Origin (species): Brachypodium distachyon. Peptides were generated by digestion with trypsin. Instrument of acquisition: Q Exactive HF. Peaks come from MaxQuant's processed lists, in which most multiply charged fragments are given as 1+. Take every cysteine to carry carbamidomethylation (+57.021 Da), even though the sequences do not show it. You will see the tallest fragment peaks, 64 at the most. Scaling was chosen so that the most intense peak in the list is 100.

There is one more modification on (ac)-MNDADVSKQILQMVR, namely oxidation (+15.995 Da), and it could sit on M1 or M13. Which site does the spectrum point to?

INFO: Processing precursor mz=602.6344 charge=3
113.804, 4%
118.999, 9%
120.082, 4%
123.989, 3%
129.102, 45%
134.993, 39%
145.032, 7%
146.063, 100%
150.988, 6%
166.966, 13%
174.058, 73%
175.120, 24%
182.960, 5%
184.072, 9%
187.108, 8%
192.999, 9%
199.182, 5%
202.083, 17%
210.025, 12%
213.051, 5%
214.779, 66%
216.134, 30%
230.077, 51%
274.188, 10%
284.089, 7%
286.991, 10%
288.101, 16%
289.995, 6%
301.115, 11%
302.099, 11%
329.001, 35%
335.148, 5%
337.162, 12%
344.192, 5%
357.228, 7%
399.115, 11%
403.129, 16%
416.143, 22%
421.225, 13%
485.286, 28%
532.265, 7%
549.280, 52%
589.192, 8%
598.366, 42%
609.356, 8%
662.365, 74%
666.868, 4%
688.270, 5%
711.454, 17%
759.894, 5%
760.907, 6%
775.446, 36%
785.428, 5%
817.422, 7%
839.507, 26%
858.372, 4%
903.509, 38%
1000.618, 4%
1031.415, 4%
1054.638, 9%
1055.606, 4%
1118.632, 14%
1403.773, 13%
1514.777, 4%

M13 is the modified position, so the peptide reads (ac)-MNDADVSKQILQM(ox)VR. The site that agrees with b1 at 174.058, y4 at 549.280 and y5 at 662.365 is M13 and not M1.

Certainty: 99%
Labelled peaks: 175.120 [y1]; 274.188 [y2]; 421.225 [y3]; 549.280 [y4]; 662.365 [y5]; 775.446 [y6]; 903.509 [y7]; 1118.632 [y9]; 609.356 [y10^2+]; 666.868 [y11^2+]; 1403.773 [y12]; 759.894 [y13^2+]; 174.058 [b1]; 288.101 [b2]; 403.129 [b3]; 589.192 [b5]; 688.270 [b6]; 357.228 [y3-CH4SO]; 485.286 [y4-CH4SO]; 598.366 [y5-CH4SO]; 711.454 [y6-CH4SO]; 839.507 [y7-CH4SO]; 1054.638 [y9-CH4SO]; 146.063 [a1]; 187.108 [int(VS)]; 202.083 [int(ND-CO)]; 216.134 [int(SK)]; 230.077 [int(ND)]; 301.115 [int(NDA)]; 302.099 [int(DAD)]; 344.192 [int(SKQ)]; 416.143 [int(NDAD)]